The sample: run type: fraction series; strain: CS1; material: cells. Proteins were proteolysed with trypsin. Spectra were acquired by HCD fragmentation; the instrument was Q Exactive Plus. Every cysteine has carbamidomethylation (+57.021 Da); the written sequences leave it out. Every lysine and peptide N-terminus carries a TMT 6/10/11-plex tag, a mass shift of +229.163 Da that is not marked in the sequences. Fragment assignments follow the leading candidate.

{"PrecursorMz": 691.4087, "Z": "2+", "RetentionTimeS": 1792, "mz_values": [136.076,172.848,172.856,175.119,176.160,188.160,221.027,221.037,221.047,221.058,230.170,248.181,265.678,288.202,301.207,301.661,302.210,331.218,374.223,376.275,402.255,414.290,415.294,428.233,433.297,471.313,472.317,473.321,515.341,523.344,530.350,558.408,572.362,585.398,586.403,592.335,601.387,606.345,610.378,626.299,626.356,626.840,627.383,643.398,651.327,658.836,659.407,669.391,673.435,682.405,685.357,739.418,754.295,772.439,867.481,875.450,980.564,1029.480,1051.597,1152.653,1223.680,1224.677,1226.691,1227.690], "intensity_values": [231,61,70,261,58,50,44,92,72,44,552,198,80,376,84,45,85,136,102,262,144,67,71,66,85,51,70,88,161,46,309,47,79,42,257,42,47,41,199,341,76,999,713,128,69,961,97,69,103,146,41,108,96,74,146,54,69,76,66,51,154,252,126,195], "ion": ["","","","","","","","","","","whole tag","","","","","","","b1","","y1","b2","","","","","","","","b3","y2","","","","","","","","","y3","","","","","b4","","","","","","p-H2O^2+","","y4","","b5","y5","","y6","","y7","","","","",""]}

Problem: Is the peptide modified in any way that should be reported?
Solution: Modifications to report: none.

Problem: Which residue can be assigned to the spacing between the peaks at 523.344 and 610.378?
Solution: Observed 87.034, residue mass 87.032, matched to serine (S).

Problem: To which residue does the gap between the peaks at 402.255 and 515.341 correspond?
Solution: It works out to 113.086, which fits leucine or isoleucine (L/I) (residue mass 113.084).

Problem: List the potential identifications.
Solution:
- TALQESFK (99%)